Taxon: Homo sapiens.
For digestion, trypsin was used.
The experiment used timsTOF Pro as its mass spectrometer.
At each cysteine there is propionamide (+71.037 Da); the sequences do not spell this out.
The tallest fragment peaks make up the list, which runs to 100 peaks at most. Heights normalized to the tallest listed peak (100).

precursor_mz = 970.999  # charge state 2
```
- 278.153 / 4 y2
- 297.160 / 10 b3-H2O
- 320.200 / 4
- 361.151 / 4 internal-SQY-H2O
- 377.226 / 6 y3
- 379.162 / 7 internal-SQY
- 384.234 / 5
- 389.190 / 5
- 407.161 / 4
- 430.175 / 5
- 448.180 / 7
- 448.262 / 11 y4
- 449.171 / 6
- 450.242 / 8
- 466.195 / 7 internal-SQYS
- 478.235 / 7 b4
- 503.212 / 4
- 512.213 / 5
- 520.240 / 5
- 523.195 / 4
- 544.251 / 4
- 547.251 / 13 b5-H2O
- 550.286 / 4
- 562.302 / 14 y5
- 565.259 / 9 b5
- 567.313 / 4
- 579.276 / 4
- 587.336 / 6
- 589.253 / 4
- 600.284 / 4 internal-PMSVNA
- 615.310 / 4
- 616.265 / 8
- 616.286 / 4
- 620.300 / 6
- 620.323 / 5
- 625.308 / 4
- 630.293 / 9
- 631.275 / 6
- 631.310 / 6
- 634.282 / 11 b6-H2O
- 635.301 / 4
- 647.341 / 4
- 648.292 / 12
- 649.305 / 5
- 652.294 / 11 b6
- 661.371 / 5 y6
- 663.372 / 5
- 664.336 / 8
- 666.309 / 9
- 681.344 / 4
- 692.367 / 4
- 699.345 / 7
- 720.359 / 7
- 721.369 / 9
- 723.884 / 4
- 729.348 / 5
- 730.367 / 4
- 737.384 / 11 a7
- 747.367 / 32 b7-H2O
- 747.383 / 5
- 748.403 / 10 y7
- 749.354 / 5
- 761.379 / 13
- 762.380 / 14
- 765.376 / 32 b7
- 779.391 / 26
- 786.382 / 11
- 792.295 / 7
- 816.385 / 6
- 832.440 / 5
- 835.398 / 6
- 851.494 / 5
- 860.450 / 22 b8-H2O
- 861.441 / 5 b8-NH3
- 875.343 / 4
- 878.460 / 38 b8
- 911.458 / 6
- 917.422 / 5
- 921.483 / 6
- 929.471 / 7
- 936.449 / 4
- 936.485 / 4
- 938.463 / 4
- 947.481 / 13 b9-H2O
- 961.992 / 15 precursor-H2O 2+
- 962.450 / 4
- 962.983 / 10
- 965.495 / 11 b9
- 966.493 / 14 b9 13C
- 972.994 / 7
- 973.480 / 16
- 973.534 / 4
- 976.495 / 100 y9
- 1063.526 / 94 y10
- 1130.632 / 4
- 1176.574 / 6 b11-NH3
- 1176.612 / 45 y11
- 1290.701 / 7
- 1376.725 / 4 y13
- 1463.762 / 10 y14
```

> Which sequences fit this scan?
VSQYSSLLSPMSVNAVMK
Posterior probability: 99%
Could also be: none

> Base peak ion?
You are looking at y9 at m/z 976.495, which corresponds to the last 9 residues (PMSVNAVMK), charge 1+.

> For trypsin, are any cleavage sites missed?
No, none.

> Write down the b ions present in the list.
b4, b5, b6, b7, b8 and b9.